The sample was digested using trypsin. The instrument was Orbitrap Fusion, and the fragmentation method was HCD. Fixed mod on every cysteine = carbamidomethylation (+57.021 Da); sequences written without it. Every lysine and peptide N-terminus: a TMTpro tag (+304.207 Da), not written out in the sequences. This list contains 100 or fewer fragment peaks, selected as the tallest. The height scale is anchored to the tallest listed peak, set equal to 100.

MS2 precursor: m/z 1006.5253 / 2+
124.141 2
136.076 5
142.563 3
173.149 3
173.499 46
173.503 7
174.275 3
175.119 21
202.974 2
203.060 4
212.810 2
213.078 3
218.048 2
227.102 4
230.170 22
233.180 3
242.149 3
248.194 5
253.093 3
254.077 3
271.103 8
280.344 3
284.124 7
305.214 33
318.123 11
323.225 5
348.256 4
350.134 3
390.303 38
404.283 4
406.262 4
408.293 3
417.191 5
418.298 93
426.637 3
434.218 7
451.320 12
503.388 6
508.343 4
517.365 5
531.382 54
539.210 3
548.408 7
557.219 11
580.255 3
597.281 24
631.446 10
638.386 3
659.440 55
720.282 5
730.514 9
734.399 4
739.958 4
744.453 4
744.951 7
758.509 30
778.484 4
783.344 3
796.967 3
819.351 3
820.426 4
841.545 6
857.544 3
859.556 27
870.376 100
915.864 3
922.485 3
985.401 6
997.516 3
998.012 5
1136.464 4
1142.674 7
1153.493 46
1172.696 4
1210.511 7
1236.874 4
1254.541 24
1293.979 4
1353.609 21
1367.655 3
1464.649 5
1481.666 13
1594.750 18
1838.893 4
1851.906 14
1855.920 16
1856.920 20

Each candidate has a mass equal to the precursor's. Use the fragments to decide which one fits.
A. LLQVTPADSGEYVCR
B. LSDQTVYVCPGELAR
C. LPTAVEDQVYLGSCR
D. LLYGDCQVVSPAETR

The answer is A, LLQVTPADSGEYVCR. The matched b and y ions number 17 for A, 3 for B, 3 for C and 5 for D.

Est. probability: 99%
Ion assignments: 175.119 y(1) +R; 434.218 y(3) +VC; 597.281 y(4) +Y; 783.344 y(6) +GE; 870.376 y(7) +S; 985.401 y(8) +D; 1153.493 y(10) +PA; 1254.541 y(11) +T; 1353.609 y(12) +V; 1481.666 y(13) +Q; 1594.750 y(14) +L; 418.298 b(1) +L; 531.382 b(2) +L; 659.440 b(3) +Q; 758.509 b(4) +V; 859.556 b(5) +T; 1142.674 b(8) +PAD; 318.123 y(2)-NH3; 417.191 y(3)-NH3; 580.255 y(4)-NH3; 1136.464 y(10)-NH3; 1464.649 y(13)-NH3; 841.545 b(5)-H2O; 390.303 a(1); 503.388 a(2); 631.446 a(3); 730.514 a(4); 997.516 precursor-H2O++; 998.012 precursor-NH3++; 242.149 internal-LQ; 284.124 internal-PAD; 350.134 internal-GEY; 557.219 internal-PADSGE; 136.076 Y immonium; 305.214 cleaved tag